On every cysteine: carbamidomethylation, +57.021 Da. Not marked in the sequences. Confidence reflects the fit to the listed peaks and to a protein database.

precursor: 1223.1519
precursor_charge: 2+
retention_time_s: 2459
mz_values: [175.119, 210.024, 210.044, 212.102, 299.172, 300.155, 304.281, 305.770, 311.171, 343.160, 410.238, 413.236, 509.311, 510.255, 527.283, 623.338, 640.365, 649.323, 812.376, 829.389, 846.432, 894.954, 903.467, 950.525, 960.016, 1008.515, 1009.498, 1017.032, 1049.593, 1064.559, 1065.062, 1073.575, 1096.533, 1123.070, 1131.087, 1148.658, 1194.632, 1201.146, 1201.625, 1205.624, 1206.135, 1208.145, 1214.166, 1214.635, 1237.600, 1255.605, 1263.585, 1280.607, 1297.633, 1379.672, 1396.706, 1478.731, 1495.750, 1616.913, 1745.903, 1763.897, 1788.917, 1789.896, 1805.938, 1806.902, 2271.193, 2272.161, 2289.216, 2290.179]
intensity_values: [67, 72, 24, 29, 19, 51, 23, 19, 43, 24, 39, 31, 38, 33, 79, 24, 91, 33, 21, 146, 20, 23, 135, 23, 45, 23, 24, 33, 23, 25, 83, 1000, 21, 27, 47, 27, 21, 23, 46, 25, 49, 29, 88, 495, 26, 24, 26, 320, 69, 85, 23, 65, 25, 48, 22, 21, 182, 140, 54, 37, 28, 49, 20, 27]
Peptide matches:
- ALDINLPNVVVPSAGRPSNNQNR	90%
PTMs: none
Error: +0.3 ppm
Bond coverage: 10 of 22
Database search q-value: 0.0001
From protein: Ribosomal protein RPS17 (TGGT1_207840, A0A125YWE7)
Peak identities: 175.119 [y1], 212.102 [internal-PN], 300.155 [b3], 311.171 [internal-PNV], 343.160 [internal-DIN], 410.238 [internal-PNVV], 413.236 [b4], 510.255 [b5-NH3], 527.283 [b5], 623.338 [b6-NH3], 640.365 [b6], 649.323 [y12 2+], 812.376 [y7-NH3], 829.389 [y7], 846.432 [y16-NH3 2+], 894.954 [y17-NH3 2+], 903.467 [y17 2+], 950.525 [b9], 960.016 [y18 2+], 1008.515 [y19-NH3 2+], 1017.032 [y19 2+], 1049.593 [b10], 1064.559 [y20-H2O 2+], 1065.062 [y20-NH3 2+], 1073.575 [y20 2+], 1096.533 [y10-NH3], 1131.087 [y21 2+], 1148.658 [b11], 1214.166 [p-H2O 2+], 1214.635 [p-NH3 2+], 1280.607 [y12-NH3], 1297.633 [y12], 1379.672 [y13-NH3], 1396.706 [y13], 1478.731 [y14-NH3], 1495.750 [y14], 1616.913 [b16], 1788.917 [y17-NH3], 1805.938 [y17], 2271.193 [b22]

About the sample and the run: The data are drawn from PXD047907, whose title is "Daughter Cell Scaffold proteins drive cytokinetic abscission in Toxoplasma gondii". Sample: Toxoplasma gondii GT1. The sample: material: tachyzoites. Digestion: trypsin. MS instrument: Q Exactive.